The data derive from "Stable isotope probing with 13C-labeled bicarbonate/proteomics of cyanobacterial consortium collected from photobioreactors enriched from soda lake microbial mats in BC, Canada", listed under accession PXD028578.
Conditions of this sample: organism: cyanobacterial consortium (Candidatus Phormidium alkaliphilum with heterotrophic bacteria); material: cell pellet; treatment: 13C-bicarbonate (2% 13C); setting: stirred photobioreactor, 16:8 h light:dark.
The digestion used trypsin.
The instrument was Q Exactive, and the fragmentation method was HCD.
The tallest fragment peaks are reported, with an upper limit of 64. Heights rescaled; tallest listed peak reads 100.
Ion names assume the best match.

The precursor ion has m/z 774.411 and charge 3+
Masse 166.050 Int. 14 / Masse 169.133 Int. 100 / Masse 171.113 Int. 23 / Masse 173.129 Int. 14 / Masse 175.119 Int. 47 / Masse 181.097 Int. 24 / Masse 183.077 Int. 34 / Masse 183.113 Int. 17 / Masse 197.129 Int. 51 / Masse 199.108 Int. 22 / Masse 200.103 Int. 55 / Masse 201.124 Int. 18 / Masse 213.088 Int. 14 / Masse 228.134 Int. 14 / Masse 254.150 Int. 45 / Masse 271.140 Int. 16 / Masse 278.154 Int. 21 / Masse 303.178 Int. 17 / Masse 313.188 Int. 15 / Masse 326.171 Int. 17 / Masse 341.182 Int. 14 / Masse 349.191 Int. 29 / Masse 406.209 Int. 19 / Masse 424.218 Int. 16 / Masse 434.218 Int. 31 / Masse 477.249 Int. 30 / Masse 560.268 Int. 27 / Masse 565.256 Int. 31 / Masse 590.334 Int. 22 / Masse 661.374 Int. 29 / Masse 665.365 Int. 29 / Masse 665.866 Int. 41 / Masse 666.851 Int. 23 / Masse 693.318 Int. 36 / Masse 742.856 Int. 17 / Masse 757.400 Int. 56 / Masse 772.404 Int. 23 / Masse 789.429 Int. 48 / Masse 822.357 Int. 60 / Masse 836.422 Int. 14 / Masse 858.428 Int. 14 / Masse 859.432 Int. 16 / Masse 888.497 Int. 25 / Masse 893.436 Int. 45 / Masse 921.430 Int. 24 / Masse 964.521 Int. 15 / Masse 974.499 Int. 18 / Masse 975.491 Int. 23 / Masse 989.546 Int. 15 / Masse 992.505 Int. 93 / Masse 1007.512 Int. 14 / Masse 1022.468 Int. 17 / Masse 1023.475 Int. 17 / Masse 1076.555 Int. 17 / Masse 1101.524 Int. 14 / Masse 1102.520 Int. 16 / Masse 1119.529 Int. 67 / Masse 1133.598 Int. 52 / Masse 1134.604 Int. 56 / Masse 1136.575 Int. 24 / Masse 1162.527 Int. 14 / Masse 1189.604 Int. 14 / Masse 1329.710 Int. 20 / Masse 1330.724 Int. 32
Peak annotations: 278.154 is y_2 | 349.191 is y_3 | 477.249 is y_4 | 590.334 is y_5 | 661.374 is y_6 | 789.429 is y_7 | 888.497 is y_8 | 989.546 is y_9 | 1133.598 is y_11 | 1329.710 is y_13 | 665.365 is y_13^2+ | 836.422 is b_7 | 893.436 is b_8 | 992.505 is b_9 | 772.404 is y_7-NH3 | 341.182 is b_3-H2O | 974.499 is b_9-H2O | 254.150 is GVP internal | 313.188 is QAI internal | 665.866 is y_13^2+ isotope | 1134.604 is y_11 isotope | 1330.724 is y_13 isotope
Proposed peptide: KETYNSLGVPVGSTVQAIQAMK, probability 99%
Formula: C101H169N27O33S; Intensity explained: 39%; Cleavages seen: 12 of 21; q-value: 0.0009; Order taken from the database: K1-L7, P10-V11, G12-S13, M21-K22